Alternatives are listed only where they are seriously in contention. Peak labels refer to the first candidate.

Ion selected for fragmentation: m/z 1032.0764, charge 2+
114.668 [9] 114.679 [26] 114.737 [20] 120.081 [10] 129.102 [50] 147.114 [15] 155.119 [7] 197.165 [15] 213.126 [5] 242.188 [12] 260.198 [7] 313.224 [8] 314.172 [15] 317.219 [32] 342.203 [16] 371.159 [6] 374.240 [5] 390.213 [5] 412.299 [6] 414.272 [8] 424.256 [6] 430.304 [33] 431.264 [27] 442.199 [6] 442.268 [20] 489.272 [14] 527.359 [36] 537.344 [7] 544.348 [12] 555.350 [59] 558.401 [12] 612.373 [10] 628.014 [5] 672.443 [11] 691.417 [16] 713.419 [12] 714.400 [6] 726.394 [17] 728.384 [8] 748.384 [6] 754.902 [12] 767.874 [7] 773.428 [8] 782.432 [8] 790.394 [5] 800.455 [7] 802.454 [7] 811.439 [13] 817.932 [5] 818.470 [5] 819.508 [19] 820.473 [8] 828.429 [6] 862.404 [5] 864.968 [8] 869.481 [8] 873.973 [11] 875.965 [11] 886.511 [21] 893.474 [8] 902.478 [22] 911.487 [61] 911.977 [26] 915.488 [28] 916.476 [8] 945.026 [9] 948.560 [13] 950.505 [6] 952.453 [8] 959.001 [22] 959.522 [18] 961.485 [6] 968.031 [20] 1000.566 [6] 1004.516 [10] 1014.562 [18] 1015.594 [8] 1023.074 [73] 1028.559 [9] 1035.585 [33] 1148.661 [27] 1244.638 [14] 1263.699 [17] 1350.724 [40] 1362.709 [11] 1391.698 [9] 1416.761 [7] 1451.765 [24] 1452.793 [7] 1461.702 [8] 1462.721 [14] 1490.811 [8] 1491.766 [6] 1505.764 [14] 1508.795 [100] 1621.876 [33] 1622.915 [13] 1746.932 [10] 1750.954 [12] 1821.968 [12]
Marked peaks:
147.114	y1
260.198	y2
317.219	y3
430.304	y4
558.401	y5
672.443	y6
819.508	y7
948.560	y8
1035.585	y9
1148.661	y10
1263.699	y11
1350.724	y12
1451.765	y13
726.394	y13^2
1508.795	y14
754.902	y14^2
1621.876	y15
811.439	y15^2
1750.954	y16
875.965	y16^2
1821.968	y17
911.487	y17^2
968.031	y18^2
242.188	b2
313.224	b3
442.268	b4
555.350	b5
612.373	b6
713.419	b7
800.455	b8
915.488	b9
1028.559	b10
1244.638	b12
1391.698	b13
1505.764	b14
1746.932	b16
873.973	b16^2
902.478	b17^2
129.102	y1-18
1490.811	y14-18
1491.766	y14-17
959.522	y18-17^2
424.256	b4-18
537.344	b5-18
782.432	b8-18
864.968	b16-18^2
893.474	b17-18^2
950.505	b18-17^2
414.272	a4
527.359	a5
1000.566	a10
1023.074	p-18^2
314.172	IAE internal
390.213	FNK internal
120.081	immonium F
Best match: KIAEIGTSDLSEFNKLGLK, almost certain
Calculated monoisotopic mass: 2062.1310 Da | Bonds covered: 18 of 18 | Organism: Cellulophaga lytica | Neutral mass: 2062.138 Da | Residues whose order the peaks leave open: none

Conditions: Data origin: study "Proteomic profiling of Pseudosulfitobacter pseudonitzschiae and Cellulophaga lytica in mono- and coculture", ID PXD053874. Species in the dataset: Cellulophaga lytica and Pseudosulfitobacter pseudonitzschiae. Proteins were cut into peptides with trypsin. The instrument in this experiment was Orbitrap Exploris 480; ions were fragmented by HCD.